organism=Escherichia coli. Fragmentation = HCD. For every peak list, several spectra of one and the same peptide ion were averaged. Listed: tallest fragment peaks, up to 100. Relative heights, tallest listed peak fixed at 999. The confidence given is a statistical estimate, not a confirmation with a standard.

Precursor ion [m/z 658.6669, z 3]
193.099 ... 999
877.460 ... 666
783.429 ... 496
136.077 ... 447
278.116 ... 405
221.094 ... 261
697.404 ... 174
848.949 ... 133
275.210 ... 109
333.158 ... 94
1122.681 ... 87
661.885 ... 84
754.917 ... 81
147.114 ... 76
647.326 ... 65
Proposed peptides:
#1 GYGMGDAAEGKNIAHQVKK (prob. 0.99)
Mods: none
Formula: C84H136N26O27S
Share of listed intensity explained: 96%
Protein match: Pyruvate dehydrogenase E1 component (aceE, P0AFG8)
Residues: 394-412
Organism: Escherichia coli
Residues whose order the peaks leave open: G1-Y2, A8-E9, G10-V17
Annotated peaks: 136.08 -> imm. Y; 147.11 -> y1+; 193.10 -> a2+; 221.09 -> b2+; 275.21 -> y2+; 278.12 -> b3+; 661.89 -> y12++; 697.40 -> y13++; 754.92 -> y14++; 783.43 -> y15++; 848.95 -> y16++; 877.46 -> y17++; 1122.68 -> y10+